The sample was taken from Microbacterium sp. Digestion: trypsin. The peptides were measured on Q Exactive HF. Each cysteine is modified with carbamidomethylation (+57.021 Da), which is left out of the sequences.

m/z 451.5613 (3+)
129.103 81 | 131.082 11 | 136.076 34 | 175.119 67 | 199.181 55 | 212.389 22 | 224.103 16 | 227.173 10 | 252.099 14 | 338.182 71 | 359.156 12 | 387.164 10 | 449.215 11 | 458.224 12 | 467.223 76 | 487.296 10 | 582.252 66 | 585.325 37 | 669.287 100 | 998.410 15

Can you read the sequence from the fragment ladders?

The neutral mass is 1351.662 Da for the 3+ precursor at m/z 451.5613.

y fragments, read from the C-terminus, starting with one water and one proton (19.018):
y1 175.119: +156.101 = R
y2 338.182: +163.063 = Y
y3 467.223: +129.041 = E
y4 582.252: +115.029 = D
y5 669.287: +87.035 = S
y? 998.410: +329.123 = a gap (residues unknown)
Subtracting the last y ion from MH+: 354.26 = a gap (residues unknown)

The b series goes from the N-terminus, and its starting value is a proton (1.007):
b2 227.173: +226.166 = a mass that would fit L/I + L/I
b? 585.325: +358.152 = a gap (residues unknown)

b 227.173 plus y 998.410 differs from the neutral mass plus two protons by 128.09 = K
b 585.325 plus y 998.410 differs from the neutral mass plus two protons by 230.06 = a mass that would fit D + D
b 585.325 plus y 669.287 differs from the neutral mass plus two protons by 99.06 = V

Combined: <226.166>K<230.06>VSDEYR. These steps give only the mass of each gap.

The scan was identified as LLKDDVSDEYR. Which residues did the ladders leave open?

LL weighs 226.168, for the gap of 226.166.
DD weighs 230.054, for the gap of 230.06.
The whole peptide comes to 1351.662 Da, against 1351.662 measured.

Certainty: confident
Ion assignments: 669.287 is y5; 467.223 is y3; 338.182 is y2; 175.119 is y1; 582.252 is y4; 199.181 is a2; 585.325 is b5; 136.076 is Y immonium; 998.410 is y8; 359.156 is int KDD; 458.224 is int KDDV; 449.215 is y3-H2O; 227.173 is b2